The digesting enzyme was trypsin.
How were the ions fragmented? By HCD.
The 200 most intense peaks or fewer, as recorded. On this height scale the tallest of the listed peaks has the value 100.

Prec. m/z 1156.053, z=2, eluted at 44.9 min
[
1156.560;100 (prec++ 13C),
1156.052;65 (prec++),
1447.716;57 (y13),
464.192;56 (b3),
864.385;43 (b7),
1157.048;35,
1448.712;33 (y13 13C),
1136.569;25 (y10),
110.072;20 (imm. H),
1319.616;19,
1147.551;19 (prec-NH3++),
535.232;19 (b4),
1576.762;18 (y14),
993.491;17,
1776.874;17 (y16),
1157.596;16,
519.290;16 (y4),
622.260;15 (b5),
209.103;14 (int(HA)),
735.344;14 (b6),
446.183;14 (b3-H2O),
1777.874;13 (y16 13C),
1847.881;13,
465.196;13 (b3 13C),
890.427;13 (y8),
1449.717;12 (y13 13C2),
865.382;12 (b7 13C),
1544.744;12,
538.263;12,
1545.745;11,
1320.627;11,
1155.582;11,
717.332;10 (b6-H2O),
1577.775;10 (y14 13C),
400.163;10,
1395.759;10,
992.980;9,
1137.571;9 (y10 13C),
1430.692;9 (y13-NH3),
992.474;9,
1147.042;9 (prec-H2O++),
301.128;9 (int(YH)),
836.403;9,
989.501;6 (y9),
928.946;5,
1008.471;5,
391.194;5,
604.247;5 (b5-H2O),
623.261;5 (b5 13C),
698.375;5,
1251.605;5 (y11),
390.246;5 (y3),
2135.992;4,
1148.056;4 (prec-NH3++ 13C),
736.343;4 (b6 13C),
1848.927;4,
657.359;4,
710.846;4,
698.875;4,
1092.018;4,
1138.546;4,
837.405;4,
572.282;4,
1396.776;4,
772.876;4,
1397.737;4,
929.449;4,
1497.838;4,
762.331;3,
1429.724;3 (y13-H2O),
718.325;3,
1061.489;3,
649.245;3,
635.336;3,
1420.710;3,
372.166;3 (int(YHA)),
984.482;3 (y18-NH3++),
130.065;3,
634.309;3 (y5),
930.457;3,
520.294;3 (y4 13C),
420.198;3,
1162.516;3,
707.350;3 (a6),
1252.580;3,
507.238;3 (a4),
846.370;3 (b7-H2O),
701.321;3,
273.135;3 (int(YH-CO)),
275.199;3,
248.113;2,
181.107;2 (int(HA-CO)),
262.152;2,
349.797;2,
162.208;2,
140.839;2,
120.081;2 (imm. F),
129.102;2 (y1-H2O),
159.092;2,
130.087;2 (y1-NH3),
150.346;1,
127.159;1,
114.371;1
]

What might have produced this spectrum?
YYHASLEPVDFVNAADESRK
Probability: 99%

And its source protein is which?
Serpin B13 (SERPINB13, Q9UIV8), residues 127 to 146.

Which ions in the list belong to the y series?
y3, y4, y5, y8, y9, y10, y11, y13, y14 and y16.